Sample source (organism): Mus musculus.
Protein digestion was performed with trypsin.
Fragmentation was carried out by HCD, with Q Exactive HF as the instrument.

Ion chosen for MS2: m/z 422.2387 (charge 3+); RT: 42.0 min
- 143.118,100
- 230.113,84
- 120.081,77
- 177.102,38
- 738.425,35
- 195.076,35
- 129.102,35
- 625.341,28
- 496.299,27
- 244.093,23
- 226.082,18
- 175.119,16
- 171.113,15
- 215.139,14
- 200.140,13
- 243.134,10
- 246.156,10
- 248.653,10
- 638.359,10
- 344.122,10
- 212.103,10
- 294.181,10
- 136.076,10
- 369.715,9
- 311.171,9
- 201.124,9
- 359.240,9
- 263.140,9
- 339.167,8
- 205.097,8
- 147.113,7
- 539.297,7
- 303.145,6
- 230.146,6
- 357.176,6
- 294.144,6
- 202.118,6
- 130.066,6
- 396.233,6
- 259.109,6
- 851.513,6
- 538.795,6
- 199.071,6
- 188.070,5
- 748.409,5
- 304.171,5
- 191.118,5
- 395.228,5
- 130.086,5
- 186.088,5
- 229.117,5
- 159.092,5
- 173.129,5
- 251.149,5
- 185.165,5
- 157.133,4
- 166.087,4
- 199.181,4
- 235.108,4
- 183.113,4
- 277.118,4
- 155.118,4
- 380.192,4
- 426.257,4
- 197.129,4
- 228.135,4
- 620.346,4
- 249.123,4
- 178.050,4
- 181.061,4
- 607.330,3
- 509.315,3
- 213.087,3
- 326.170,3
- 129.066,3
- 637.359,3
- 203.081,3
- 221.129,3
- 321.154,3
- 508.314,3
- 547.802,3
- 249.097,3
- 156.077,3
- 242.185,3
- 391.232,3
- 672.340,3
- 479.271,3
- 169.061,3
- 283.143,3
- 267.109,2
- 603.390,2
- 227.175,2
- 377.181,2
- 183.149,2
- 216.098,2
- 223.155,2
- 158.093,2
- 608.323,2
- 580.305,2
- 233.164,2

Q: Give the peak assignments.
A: y1+ = 175.119, y2+ = 246.156, y3+ = 359.240, y4+ = 496.299, y4++ = 248.653, y5+ = 625.341, y6+ = 738.425, y6++ = 369.715, y7+ = 851.513, y7++ = 426.257, y9++ = 547.802, b2+ = 171.113, y1-NH3+ = 158.093, y4-NH3+ = 479.271, y5-H2O+ = 607.330, y5-H2O++ = 304.171, y9-H2O++ = 538.795, a2+ = 143.118, ENI-H2O internal = 339.167, ENI internal = 357.176, LEH internal = 380.192, y9-H2O++ isotope = 539.297

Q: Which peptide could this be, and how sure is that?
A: AVENILEHLAR (high, 99%)

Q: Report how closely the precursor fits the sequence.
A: m/z calculated: 422.2385. Resulting error: +0.6 ppm.

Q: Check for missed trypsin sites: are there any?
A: There are none.